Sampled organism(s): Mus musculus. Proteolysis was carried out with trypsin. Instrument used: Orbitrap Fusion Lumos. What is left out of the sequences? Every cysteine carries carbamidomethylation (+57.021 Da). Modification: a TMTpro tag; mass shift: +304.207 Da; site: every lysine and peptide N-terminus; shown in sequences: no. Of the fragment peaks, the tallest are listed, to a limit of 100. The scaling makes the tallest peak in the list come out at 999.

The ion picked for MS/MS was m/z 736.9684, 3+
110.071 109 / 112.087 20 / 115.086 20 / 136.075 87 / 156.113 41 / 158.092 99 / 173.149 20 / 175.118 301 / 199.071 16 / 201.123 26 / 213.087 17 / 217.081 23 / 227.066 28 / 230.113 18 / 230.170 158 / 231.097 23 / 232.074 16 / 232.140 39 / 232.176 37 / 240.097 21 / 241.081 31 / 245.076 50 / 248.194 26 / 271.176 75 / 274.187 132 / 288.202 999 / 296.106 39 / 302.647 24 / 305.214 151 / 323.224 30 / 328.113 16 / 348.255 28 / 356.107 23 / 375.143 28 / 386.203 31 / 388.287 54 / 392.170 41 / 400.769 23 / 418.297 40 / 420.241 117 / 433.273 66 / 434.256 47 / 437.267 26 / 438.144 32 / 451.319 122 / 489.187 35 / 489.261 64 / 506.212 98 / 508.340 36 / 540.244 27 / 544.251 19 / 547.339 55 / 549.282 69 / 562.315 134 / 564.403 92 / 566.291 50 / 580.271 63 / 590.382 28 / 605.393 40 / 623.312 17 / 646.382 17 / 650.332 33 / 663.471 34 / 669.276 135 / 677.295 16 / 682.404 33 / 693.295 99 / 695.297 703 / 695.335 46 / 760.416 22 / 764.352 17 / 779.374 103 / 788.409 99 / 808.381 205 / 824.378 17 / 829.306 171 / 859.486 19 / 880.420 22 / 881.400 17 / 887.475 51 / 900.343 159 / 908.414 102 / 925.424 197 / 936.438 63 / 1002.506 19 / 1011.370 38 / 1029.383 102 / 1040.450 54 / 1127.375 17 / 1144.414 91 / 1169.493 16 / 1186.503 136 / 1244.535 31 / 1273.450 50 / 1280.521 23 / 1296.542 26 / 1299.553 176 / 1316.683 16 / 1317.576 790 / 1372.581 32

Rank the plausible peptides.
DCDLQEDEACYNCGR
Certainty: confident, 99%

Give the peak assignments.
- 175.118: y1
- 232.140: y2
- 392.170: y3
- 506.212: y4
- 669.276: y5
- 829.306: y6
- 900.343: y7
- 1029.383: y8
- 1144.414: y9
- 1273.450: y10
- 420.241: b1
- 580.271: b2
- 695.297: b3
- 808.381: b4
- 936.438: b5
- 158.092: y1-NH3
- 375.143: y3-NH3
- 489.187: y4-NH3
- 1011.370: y8-H2O
- 1127.375: y9-NH3
- 438.144: internal CYN
- 112.087: imm R-NH3
- 136.075: imm Y
- 305.214: tag ion

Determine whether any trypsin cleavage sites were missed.
None present.